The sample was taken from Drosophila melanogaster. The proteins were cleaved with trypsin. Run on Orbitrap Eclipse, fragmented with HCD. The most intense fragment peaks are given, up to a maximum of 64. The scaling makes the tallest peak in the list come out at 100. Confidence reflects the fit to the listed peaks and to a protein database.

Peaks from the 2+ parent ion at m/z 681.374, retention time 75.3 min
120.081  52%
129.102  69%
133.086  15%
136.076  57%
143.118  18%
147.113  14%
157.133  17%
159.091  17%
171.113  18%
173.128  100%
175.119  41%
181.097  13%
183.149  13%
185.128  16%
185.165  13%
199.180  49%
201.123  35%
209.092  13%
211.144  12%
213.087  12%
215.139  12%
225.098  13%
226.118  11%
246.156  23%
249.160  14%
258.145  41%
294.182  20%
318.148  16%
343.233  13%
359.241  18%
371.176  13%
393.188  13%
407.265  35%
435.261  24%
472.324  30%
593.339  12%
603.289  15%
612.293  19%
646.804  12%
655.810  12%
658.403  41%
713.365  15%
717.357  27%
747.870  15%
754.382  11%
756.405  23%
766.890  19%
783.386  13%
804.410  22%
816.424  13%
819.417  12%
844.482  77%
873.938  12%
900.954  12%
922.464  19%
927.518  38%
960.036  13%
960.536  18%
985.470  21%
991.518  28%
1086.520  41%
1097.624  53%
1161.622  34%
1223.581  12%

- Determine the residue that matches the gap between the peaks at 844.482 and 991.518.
  It works out to 147.036, which fits methionine (M) with oxidation (residue mass 147.035).

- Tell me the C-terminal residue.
  R (arginine).

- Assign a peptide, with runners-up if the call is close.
  SIGLM[Oxidation]WWLLAR [99%]

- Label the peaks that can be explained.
  159.091: W immonium
173.128: a2+
175.119: y1+
201.123: b2+
246.156: y2+
258.145: b3+
318.148: internal-GLM[Oxidation]
359.241: y3+
472.324: y4+
658.403: y5+
844.482: y6+
927.518: y7-CH4SO+
991.518: y7+
1097.624: y9-CH4SO+
1161.622: y9+

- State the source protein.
  Small ribosomal subunit protein uS2 (sta, P38979), residues 170 to 180 (not unique: other genes encoding it, 1).